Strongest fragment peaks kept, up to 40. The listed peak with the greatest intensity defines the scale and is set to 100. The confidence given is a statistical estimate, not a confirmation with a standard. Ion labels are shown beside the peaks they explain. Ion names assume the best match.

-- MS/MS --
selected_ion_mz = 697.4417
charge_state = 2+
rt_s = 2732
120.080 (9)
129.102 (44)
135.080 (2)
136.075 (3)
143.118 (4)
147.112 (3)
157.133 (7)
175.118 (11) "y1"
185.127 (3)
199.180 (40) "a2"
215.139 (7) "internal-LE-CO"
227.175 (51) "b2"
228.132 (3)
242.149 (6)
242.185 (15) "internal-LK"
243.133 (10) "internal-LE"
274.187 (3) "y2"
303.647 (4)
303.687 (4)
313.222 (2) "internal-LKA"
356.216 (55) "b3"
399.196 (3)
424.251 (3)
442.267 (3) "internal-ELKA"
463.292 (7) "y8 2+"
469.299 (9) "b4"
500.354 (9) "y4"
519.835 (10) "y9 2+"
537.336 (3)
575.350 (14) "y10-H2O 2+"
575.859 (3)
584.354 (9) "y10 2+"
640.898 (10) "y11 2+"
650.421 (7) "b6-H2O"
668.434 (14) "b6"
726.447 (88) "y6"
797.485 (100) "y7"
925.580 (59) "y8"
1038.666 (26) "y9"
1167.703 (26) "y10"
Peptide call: LLELKAPEIIVR
Posterior probability: 0.99
Monoisotopic mass: 1392.8704 Da | Precursor mass error: -1.1 ppm | Bond coverage: 9 of 11 | Observed mass: 1392.869 Da | Residues whose order the peaks leave open: P7-E8

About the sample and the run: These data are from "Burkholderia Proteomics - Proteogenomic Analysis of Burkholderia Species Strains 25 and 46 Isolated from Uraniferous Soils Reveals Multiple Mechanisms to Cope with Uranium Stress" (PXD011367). Source species: Burkholderia sp. H5.7(2011). Proteins were cut into peptides with trypsin. Acquisition was done on Q Exactive.